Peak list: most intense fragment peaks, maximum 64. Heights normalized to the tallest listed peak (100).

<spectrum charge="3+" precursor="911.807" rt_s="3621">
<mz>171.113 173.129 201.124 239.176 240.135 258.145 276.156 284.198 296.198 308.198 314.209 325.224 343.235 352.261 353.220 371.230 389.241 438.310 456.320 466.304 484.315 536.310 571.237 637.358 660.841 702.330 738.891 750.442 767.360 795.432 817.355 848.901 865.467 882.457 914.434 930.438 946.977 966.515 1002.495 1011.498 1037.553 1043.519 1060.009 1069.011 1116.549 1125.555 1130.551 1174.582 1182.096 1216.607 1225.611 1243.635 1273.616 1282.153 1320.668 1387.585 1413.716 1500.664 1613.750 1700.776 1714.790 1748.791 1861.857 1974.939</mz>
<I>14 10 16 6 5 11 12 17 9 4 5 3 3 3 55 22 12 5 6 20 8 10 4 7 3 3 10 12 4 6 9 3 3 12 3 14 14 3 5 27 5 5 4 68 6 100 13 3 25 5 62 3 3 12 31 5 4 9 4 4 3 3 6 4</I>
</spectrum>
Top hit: GIISILDEEC[+71.0371]LRPGEATDLTFLEK
Reliability: probable
Mods: propionamide on C10
Elemental formula: C120H197N29O41S
Monoisotopic mass: 2732.3942 Da
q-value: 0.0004
Species: Homo sapiens
Neutral mass: 2732.399 Da
Peak assignments: 1125.555 = y19 2+, 1069.011 = y18 2+, 1225.611 = y21 2+, 353.220 = b4-H2O, 1320.668 = y12, 1011.498 = y17 2+, 1182.096 = y20 2+, 371.230 = b4, 466.304 = b5-H2O, 284.198 = b3, 201.124 = internal-IS, 171.113 = b2, 946.977 = y16 2+, 882.457 = y15 2+, 389.241 = y3, 1282.153 = y22 2+, 750.442 = y6, 276.156 = y2, 258.145 = y2-H2O, 536.310 = y4, 738.891 = y13 2+, 173.129 = internal-IS-CO, 296.198 = internal-IIS-H2O, 484.315 = b5, 637.358 = y5, 456.320 = a5, 1116.549 = y19-H2O 2+, 795.432 = y14 2+, 1216.607 = y21-H2O 2+, 1002.495 = y17-H2O 2+, 1037.553 = y9, 314.209 = internal-IIS, 1060.009 = y18-H2O 2+, 571.237 = internal-PGEATD, 660.841 = y12 2+, 966.515 = y8, 865.467 = y7, 343.235 = a4

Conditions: The sample analysed here came from Homo sapiens. Flag immunoprecipitation-mass spectrometry was used to find proteins that interact with CDK4, seeking deubiquitinases that control CDK4 stability. HEK-293T cells were transfected with Flag-tagged CDK4 or an empty Flag vector and the anti-Flag pull-downs were compared. Conditions of this sample: strain: HEK-293T; material: cells; genotype: Flag empty vector; treatment: anti-Flag immunoprecipitation; time: 48 h after transfection; extract: Flag M2-agarose pull-down, SDS-PAGE. Proteolytic enzyme: trypsin. How were the spectra acquired? On Orbitrap Fusion Lumos, using HCD.